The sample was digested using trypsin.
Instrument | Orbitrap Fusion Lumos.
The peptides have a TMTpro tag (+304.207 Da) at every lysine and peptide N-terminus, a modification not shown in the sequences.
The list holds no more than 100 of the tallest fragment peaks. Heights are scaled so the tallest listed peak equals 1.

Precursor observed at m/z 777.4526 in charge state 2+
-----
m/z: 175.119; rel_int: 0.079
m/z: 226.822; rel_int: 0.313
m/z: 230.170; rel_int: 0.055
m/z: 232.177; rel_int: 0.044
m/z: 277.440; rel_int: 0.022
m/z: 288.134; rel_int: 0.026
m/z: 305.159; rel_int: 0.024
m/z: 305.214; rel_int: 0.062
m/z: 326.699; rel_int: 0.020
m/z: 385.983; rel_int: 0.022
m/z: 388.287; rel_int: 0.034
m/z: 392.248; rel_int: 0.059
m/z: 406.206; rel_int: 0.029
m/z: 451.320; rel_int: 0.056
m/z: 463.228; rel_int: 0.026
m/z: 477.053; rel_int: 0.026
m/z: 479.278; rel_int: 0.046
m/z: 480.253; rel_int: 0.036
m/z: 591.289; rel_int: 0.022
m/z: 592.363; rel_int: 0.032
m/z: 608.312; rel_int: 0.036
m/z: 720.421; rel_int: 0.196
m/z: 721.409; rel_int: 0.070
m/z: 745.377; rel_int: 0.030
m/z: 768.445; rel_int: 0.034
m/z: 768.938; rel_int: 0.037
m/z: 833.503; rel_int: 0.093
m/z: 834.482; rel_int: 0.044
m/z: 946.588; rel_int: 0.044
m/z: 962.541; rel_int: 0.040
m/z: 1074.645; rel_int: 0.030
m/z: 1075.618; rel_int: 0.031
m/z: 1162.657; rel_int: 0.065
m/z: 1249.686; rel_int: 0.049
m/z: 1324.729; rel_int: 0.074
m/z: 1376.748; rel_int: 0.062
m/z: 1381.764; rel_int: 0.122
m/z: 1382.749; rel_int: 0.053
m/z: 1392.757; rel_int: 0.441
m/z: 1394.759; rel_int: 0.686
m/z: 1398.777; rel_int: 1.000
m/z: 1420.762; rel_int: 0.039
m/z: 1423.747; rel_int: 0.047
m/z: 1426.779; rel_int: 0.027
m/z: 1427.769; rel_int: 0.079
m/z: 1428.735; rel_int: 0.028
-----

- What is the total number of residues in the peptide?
  A total of 11 residues.

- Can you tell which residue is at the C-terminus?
  That is arginine (R).

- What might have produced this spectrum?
  SSLQILQGTFR (almost certain, 99%)

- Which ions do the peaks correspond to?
  y1 = 175.119 | y2-NH3 = 305.159 | intact tag = 305.214 | b1 = 392.248 | y3-NH3 = 406.206 | y4-NH3 = 463.228 | b2 = 479.278 | y4 = 480.253 | y5-NH3 = 591.289 | b3 = 592.363 | y5 = 608.312 | b4 = 720.421 | p-H2O(2+) = 768.445 | p-NH3(2+) = 768.938 | b5 = 833.503 | y7 = 834.482 | b6 = 946.588 | y8 = 962.541 | b7 = 1074.645 | y9 = 1075.618 | y10 = 1162.657

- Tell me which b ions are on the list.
  b1, b2, b3, b4, b5, b6 and b7.

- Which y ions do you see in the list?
  y1, y4, y5, y7, y8, y9 and y10.

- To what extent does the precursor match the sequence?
  Error in ppm: +0.6 (calculated m/z 777.4522).